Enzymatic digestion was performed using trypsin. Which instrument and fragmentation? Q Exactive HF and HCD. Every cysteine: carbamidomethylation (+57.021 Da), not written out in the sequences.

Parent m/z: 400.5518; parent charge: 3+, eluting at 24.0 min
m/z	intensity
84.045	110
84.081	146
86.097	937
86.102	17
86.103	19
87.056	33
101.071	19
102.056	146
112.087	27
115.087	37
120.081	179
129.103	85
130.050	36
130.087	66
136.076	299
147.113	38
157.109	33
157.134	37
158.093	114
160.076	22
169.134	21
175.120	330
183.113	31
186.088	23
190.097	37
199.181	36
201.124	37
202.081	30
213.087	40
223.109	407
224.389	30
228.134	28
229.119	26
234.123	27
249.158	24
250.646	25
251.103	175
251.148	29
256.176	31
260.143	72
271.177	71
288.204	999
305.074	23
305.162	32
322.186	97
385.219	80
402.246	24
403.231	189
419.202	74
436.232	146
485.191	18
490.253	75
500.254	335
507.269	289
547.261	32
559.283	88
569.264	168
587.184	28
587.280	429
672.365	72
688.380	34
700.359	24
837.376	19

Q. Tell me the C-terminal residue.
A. That is arginine (R).

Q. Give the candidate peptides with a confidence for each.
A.
  RVEDSLPDLR - 0.99

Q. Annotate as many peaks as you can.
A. 288.204 = y2+; 86.097 = imm(L/I); 587.280 = b5+; 175.120 = y1+; 403.231 = y3+; 569.264 = b5-H2O+; 102.056 = imm(E); 158.093 = y1-NH3+; 84.045 = imm(E-H2O); 559.283 = a5+; 385.219 = b3+; 672.365 = a6+; 271.177 = y2-NH3+; 213.087 = int(PD); 201.124 = int(SL); 157.109 = y1-H2O+; 183.113 = int(SL-H2O); 256.176 = b2+; 112.087 = imm(R-NH3); 229.119 = int(VE); 250.646 = y4++; 700.359 = b6+

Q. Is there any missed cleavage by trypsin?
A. The count is 1, after R1.

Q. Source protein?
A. fumarate hydratase (SMACR_05224, A0A8S8ZTA8), residues 280 to 289.

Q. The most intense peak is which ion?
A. At m/z 288.204 the ion is y2+, which denotes the last 2 residues (LR), charge 1+.

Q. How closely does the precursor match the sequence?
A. Theoretical m/z 400.5508; mass error +2.5 ppm.